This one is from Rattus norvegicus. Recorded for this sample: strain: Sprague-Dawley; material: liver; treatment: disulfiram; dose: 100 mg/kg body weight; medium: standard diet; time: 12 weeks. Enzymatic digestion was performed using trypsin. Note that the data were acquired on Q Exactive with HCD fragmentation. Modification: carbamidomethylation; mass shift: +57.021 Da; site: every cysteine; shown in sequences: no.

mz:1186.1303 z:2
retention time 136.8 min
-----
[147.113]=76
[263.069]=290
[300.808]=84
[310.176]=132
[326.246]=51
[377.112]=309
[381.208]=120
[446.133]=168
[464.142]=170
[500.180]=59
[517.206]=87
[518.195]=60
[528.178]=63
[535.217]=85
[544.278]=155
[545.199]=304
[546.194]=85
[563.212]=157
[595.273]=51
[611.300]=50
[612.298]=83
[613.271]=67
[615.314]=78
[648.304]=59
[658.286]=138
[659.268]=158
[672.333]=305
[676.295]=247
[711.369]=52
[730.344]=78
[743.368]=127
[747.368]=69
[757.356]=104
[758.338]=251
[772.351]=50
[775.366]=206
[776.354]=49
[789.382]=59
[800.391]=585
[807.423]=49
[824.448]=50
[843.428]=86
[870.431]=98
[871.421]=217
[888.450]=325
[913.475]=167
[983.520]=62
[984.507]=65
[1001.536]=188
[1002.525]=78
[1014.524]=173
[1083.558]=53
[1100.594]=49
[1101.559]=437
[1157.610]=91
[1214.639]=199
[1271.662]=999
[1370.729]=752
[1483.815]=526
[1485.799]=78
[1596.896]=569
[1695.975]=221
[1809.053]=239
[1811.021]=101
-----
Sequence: M[Oxidation]DNSVLVLIVGLSTIGAGAYAYK [99%]
Modifications: oxidation on M1
Explained intensity: 89%
Source protein: Apoptosis-inducing factor 1, mitochondrial (Aifm1, Q9JM53)
Location: 63-85
Observed mass: 2370.246 Da
Matched peaks: 147.113 y1, 263.069 b2, 310.176 y2, 326.246 internal-LVL, 377.112 b3, 381.208 y3, 446.133 b4-H2O, 464.142 b4, 535.217 a5, 544.278 y4, 545.199 b5-H2O, 563.212 b5, 612.298 b6-CH4SO, 615.314 y5, 648.304 a6, 658.286 b6-H2O, 659.268 b6-NH3, 672.333 y6, 676.295 b6, 711.369 b7-CH4SO, 743.368 y7, 747.368 a7, 757.356 b7-H2O, 758.338 b7-NH3, 775.366 b7, 800.391 y8, 824.448 b8-CH4SO, 870.431 b8-H2O, 871.421 b8-NH3, 888.450 b8, 913.475 y9, 983.520 b9-H2O, 984.507 b9-NH3, 1001.536 b9, 1014.524 y10, 1100.594 b10, 1101.559 y11, 1157.610 b11, 1214.639 y12, 1271.662 y13, 1370.729 y14, 1483.815 y15, 1596.896 y16, 1695.975 y17, 1809.053 y18